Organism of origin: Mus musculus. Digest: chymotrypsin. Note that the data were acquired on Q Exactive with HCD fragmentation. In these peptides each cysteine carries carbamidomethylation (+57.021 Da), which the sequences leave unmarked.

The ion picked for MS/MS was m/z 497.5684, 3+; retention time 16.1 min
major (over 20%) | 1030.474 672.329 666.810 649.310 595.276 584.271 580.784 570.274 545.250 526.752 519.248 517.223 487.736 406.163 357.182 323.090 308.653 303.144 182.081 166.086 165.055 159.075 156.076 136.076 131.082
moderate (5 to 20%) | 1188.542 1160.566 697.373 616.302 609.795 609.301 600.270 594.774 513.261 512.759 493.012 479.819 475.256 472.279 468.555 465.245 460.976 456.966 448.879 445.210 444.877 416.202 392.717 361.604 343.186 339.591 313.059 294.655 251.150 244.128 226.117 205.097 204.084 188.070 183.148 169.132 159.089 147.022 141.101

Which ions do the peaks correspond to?
131.08 -> a2 | 487.74 -> y8^2 | 666.81 -> y11^2 | 166.09 -> y1 | 303.14 -> y2 | 545.25 -> y9^2 | 1030.47 -> b9 | 159.08 -> b2 | 517.22 -> b5 | 445.21 -> y11^3 13C | 609.30 -> y10^2 | 594.77 -> b11^2 | 444.88 -> y11^3 | 1188.54 -> b11 | 468.56 -> y12^3

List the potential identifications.
SADKDDREISAHF
Certainty: 99%
Lower-ranked matches: none